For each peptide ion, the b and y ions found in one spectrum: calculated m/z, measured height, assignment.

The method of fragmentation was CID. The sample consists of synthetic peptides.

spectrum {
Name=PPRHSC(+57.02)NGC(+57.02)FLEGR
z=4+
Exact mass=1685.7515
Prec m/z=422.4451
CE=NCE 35
Peak m/z;rel_int;assignment
163.429;0.001;b4 3+
175.119;0.034;y1
181.095;0.013;y3 2+
195.113;0.007;b2
232.140;0.128;y2
237.637;0.114;y4 2+
283.798;0.002;b7 3+
288.156;0.013;b5 2+
311.171;0.095;y5 2+
351.214;0.018;b3
356.148;0.087;b9 3+
361.183;0.882;y3
368.171;0.020;b6 2+
391.187;0.062;y6 2+
405.171;0.185;b10 3+
425.193;0.004;b7 2+
442.866;0.132;b11 3+
446.189;0.012;y11 3+
453.704;0.014;b8 2+
474.267;0.318;y4
476.719;0.083;y8 2+
485.880;0.096;b12 3+
488.273;0.109;b4
498.223;0.018;y12 3+
530.573;0.020;y13 3+
533.719;0.542;b9 2+
556.734;0.013;y9 2+
600.250;0.010;y10 2+
607.253;1.000;b10 2+
621.336;0.089;y5
663.795;0.035;b11 2+
668.780;0.007;y11 2+
728.316;0.006;b12 2+
735.336;0.002;b6
746.830;0.016;y12 2+
756.827;0.002;b13 2+
781.366;0.001;y6
795.357;0.001;y13 2+
1066.431;0.001;b9
}

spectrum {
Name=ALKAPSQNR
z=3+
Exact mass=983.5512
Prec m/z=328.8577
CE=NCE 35
Peak m/z;rel_int;assignment
145.085;0.001;y2 2+
157.115;0.172;b3 2+
175.119;0.013;y1
185.128;0.127;b2
209.114;0.007;y3 2+
241.160;0.007;b5 2+
252.630;0.011;y4 2+
284.676;0.033;b6 2+
289.162;0.036;y2
301.156;0.013;y5 2+
313.223;0.009;b3
336.675;0.013;y6 2+
348.706;0.010;b7 2+
384.261;0.017;b4
400.722;1.000;y7 2+
405.727;0.005;b8 2+
417.220;0.041;y3
457.264;0.171;y8 2+
481.313;0.003;b5
504.252;0.008;y4
568.345;0.004;b6
601.305;0.009;y5
672.342;0.004;y6
}

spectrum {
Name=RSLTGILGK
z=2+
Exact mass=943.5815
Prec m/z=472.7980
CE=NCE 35
Peak m/z;rel_int;assignment
147.113;0.085;y1
204.134;0.419;y2
244.140;0.008;b2
244.166;0.008;y5 2+
258.150;0.001;b5 2+
314.692;0.015;b6 2+
317.218;0.356;y3
357.224;0.030;b3
371.235;0.020;b7 2+
399.745;0.020;b8 2+
430.302;0.026;y4
458.272;0.061;b4
487.324;0.037;y5
515.294;0.114;b5
588.372;0.027;y6
628.378;0.784;b6
701.456;0.022;y7
741.462;1.000;b7
788.488;0.063;y8
798.483;0.448;b8
}

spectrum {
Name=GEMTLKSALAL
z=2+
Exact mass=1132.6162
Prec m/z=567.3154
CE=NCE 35
Peak m/z;rel_int;assignment
187.071;0.047;b2
203.139;0.241;y2
316.223;0.071;y3
318.112;0.049;b3
358.239;0.001;y7 2+
374.189;0.016;b7 2+
387.260;0.023;y4
408.763;0.022;y8 2+
419.159;0.098;b4
466.250;0.057;b9 2+
474.283;0.469;y9 2+
474.292;0.469;y5
501.768;1.000;b10 2+
532.244;0.277;b5
538.805;0.040;y10 2+
602.387;0.473;y6
660.339;0.131;b6
715.471;0.208;y7
747.371;0.036;b7
816.519;0.280;y8
818.408;0.186;b8
931.492;0.710;b9
947.559;0.115;y9
1002.529;0.425;b10
}

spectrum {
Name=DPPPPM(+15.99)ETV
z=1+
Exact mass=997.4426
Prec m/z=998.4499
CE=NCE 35
Peak m/z;rel_int;assignment
310.140;0.001;b3
407.193;0.006;b4
495.212;0.001;y4
504.245;0.004;b5
592.265;0.044;y5
651.281;0.012;b6
689.317;0.060;y6
780.323;0.018;b7
786.370;1.000;y7
881.371;0.030;b8
883.423;0.055;y8
}

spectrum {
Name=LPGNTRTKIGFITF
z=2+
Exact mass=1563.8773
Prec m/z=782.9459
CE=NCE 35
Peak m/z;rel_int;assignment
267.134;0.034;y2
268.166;0.014;b3
380.218;0.037;y3
382.208;0.028;b4
413.247;0.012;y7 2+
434.754;0.029;b8 2+
483.256;0.026;b5
491.296;0.046;b9 2+
519.806;0.041;b10 2+
527.286;0.032;y4
584.308;0.172;y5
592.345;0.029;y10 2+
593.341;0.595;b11 2+
639.357;0.066;b6
649.367;0.040;y11 2+
649.883;1.000;b12 2+
677.878;0.284;y12 2+
697.392;0.067;y6
700.406;0.776;b13 2+
726.404;0.548;y13 2+
740.405;0.101;b7
825.487;0.033;y7
868.500;0.229;b8
926.535;0.048;y8
981.584;0.365;b9
1038.605;0.101;b10
1082.636;0.046;y9
1183.683;0.027;y10
1185.674;0.156;b11
1297.726;0.018;y11
1298.758;0.072;b12
1354.748;0.055;y12
1399.806;0.010;b13
1451.801;0.007;y13
}

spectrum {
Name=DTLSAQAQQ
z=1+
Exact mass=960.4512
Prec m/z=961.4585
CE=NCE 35
Peak m/z;rel_int;assignment
275.135;0.005;y2
330.166;0.007;b3
346.172;0.014;y3
417.198;0.027;b4
474.231;0.141;y4
488.235;0.059;b5
545.268;0.075;y5
616.294;0.362;b6
632.300;0.159;y6
687.331;0.846;b7
745.384;0.153;y7
815.389;1.000;b8
846.432;0.049;y8
}

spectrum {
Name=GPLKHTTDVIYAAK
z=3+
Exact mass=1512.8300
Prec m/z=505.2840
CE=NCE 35
Peak m/z;rel_int;assignment
145.097;0.001;y3 2+
147.113;0.050;y1
155.081;0.072;b2
218.150;0.090;y2
267.163;0.035;b5 2+
268.166;0.086;b3
283.171;0.065;y5 2+
289.187;0.121;y3
317.687;0.255;b6 2+
332.705;0.045;y6 2+
368.211;0.519;b7 2+
390.219;0.032;y7 2+
396.261;0.127;b4
425.725;0.559;b8 2+
440.742;0.104;y8 2+
452.250;0.890;y4
475.259;0.962;b9 2+
491.266;0.364;y9 2+
531.801;0.467;b10 2+
533.319;0.135;b5
559.796;0.276;y10 2+
565.334;0.971;y5
613.332;0.234;b11 2+
623.843;0.343;y11 2+
634.367;0.127;b6
648.851;0.240;b12 2+
664.403;0.614;y6
680.385;0.588;y12 2+
684.370;0.427;b13 2+
735.415;0.058;b7
779.430;1.000;y7
850.442;0.055;b8
880.477;0.243;y8
949.510;0.055;b9
981.525;0.034;y9
1062.594;0.020;b10
1118.584;0.031;y10
1225.658;0.002;b11
}

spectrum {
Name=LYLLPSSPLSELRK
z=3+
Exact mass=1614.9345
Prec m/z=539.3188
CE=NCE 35
Peak m/z;rel_int;assignment
208.653;0.001;y3 2+
273.174;0.001;y4 2+
277.155;0.106;b2
303.214;0.001;y2
316.690;0.001;y5 2+
373.232;0.001;y6 2+
390.239;0.086;b3
416.298;0.001;y3
421.758;0.001;y7 2+
465.274;0.003;y8 2+
503.323;0.065;b4
508.790;0.004;y9 2+
545.341;0.001;y4
557.317;0.320;y10 2+
600.376;0.001;b5
613.859;0.149;y11 2+
632.373;0.001;y5
670.401;1.000;y12 2+
687.408;0.001;b6
735.422;0.001;b13 2+
745.457;0.001;y6
751.932;0.026;y13 2+
774.440;0.001;b7
842.509;0.002;y7
871.492;0.001;b8
929.541;0.001;y8
1016.573;0.001;y9
1113.626;0.001;y10
1200.651;0.001;b11
}

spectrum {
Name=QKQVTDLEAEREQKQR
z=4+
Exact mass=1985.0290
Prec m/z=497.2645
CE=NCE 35
Peak m/z;rel_int;assignment
152.092;0.001;y2 2+
175.119;0.009;y1
216.140;0.003;y3 2+
230.129;0.001;y5 3+
242.648;0.002;b4 2+
257.161;0.004;b2
280.169;0.074;y4 2+
282.163;0.162;y6 3+
293.171;0.008;b5 2+
303.178;0.030;y2
325.177;0.006;y7 3+
344.690;0.004;y5 2+
348.856;0.126;y8 3+
391.871;0.123;y9 3+
407.227;0.020;b7 2+
422.741;0.082;y6 2+
429.565;1.000;y10 3+
431.272;0.033;y3
433.561;0.007;b11 3+
467.908;0.240;y11 3+
471.748;0.019;b8 2+
476.576;0.017;b12 3+
484.288;0.081;b4
487.262;0.172;y7 2+
501.590;0.053;y12 3+
507.267;0.001;b9 2+
519.262;0.003;b13 3+
522.781;0.818;y8 2+
534.613;0.159;y13 3+
559.331;0.015;y4
561.960;0.003;b14 3+
571.788;0.337;b10 2+
577.299;0.193;y14 3+
585.336;0.010;b5
587.302;0.979;y9 2+
604.646;0.016;b15 3+
619.997;0.016;y15 3+
643.844;0.542;y10 2+
649.839;0.004;b11 2+
688.374;0.014;y5
700.362;0.036;b6
701.358;0.574;y11 2+
714.360;0.036;b12 2+
751.882;0.103;y12 2+
778.389;0.025;b13 2+
801.416;0.007;y13 2+
813.446;0.004;b7
844.475;0.002;y6
865.445;0.005;y14 2+
942.489;0.001;b8
1044.554;0.001;y8
1142.569;0.003;b10
}

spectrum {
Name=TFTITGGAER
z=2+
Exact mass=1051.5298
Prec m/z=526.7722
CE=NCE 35
Peak m/z;rel_int;assignment
175.119;0.013;y1
245.124;0.002;y5 2+
249.123;0.281;b2
304.162;0.043;y2
350.171;0.113;b3
352.190;0.001;y7 2+
375.199;0.026;y3
402.714;0.067;y8 2+
432.220;0.110;y4
463.255;0.111;b4
476.248;0.019;y9 2+
489.242;0.449;y5
564.303;0.133;b5
590.289;0.544;y6
621.324;0.047;b6
678.346;0.015;b7
703.373;0.227;y7
749.383;0.136;b8
804.421;1.000;y8
878.425;0.024;b9
951.489;0.003;y9
}

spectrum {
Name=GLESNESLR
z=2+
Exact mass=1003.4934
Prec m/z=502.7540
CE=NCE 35
Peak m/z;rel_int;assignment
171.113;0.311;b2
175.119;0.129;y1
288.203;0.136;y2
300.155;0.155;b3
353.180;0.008;y6 2+
375.235;0.446;y3
387.187;0.166;b4
417.701;0.662;y7 2+
474.243;0.052;y8 2+
504.278;0.001;y4
618.321;0.264;y5
630.273;0.139;b6
705.353;1.000;y6
717.305;0.038;b7
830.389;0.138;b8
834.395;0.800;y7
}

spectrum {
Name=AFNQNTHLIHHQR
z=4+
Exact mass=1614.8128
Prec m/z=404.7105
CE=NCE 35
Peak m/z;rel_int;assignment
147.417;0.001;y3 3+
152.092;0.001;y2 2+
175.119;0.001;y1
193.103;0.001;y4 3+
219.113;0.059;b2
220.622;0.017;y3 2+
230.798;0.001;y5 3+
289.151;0.005;y4 2+
303.178;0.003;y2
314.179;0.002;y7 3+
333.156;0.002;b3
345.693;0.004;y5 2+
347.862;0.004;y8 3+
385.876;0.019;y9 3+
428.562;0.024;y10 3+
438.555;0.001;b11 3+
440.236;0.005;y3
461.214;0.116;b4
466.576;1.000;y11 3+
515.599;0.149;y12 3+
520.270;0.001;b9 2+
521.289;0.005;y8 2+
577.295;0.002;y4
578.310;0.023;y9 2+
588.799;0.007;b10 2+
642.339;0.004;y10 2+
690.379;0.001;y5
699.361;0.001;y11 2+
803.464;0.001;y6
813.364;0.001;b7
1039.532;0.001;b9
1041.570;0.001;y8
}